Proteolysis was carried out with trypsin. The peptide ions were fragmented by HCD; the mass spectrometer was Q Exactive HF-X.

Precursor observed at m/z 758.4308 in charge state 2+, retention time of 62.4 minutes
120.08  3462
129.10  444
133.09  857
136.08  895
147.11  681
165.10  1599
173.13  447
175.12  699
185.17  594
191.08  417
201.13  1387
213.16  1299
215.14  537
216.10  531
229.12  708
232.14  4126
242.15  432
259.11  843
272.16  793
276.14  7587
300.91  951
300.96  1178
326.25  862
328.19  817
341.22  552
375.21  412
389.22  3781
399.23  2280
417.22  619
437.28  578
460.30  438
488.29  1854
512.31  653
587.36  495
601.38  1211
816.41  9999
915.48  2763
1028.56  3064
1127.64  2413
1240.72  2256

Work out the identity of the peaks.
175.12 y1 +R; 232.14 y2 +G; 816.41 y8; 915.48 y9 +V; 1028.56 y10 +L; 1127.64 y11 +V; 1240.72 y12 +I; 276.14 b2 +FQ; 389.22 b3 +I; 488.29 b4 +V; 601.38 b5 +L; 259.11 b2-NH3; 460.30 a4; 185.17 internal IV-CO; 213.16 internal IV; 242.15 internal QI; 326.25 internal IVL; 341.22 internal QIV; 120.08 immonium F

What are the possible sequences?
FQIVLVPFAGPN[+0.9840]GR [confident, 98%]

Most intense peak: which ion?
The signal at m/z 816.41 is annotated y8: the last 8 residues (PFAGPNGR), charge 1+.

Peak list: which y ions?
y1, y2, y8, y9, y10, y11 and y12.